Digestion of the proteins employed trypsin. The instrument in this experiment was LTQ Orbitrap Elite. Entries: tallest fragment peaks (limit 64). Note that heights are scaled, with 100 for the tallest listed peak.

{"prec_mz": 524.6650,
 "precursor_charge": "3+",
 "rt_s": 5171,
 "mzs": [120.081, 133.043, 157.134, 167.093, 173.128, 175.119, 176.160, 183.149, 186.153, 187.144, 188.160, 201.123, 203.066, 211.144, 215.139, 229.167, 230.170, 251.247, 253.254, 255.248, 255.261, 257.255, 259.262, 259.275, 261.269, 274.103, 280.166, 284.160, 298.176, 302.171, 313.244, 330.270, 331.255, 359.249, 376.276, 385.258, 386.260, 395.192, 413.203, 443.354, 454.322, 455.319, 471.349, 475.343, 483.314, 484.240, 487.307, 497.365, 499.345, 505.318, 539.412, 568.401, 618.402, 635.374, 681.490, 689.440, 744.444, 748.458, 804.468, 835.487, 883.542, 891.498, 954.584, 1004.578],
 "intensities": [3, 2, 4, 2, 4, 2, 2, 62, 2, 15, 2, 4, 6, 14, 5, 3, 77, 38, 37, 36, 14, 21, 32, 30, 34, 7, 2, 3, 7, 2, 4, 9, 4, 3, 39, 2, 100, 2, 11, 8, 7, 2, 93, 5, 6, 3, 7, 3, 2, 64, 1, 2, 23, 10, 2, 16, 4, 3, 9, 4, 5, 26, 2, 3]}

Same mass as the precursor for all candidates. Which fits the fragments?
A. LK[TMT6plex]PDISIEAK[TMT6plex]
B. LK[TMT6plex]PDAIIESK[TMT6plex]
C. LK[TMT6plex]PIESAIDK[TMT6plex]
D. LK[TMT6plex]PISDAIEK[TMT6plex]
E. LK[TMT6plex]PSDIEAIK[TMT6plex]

It is D, LK[TMT6plex]PISDAIEK[TMT6plex]. Matching b and y ions: 6 for A, 4 for B, 6 for C, 12 for D and 6 for E.

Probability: 99%
Annotation:
230.170	tag ion
274.103	int(SDA)
280.166	int(PIS-H2O)
298.176	int(PIS)
359.249	y1-NH3
376.276	y1
413.203	int(PISD)
443.354	a2
454.322	b2-NH3
471.349	b2
484.240	int(PISDA)
487.307	y2-H2O
505.318	y2
568.401	b3
618.402	y3
681.490	b4
689.440	y4
804.468	y5
883.542	b6
891.498	y6
954.584	b7
1004.578	y7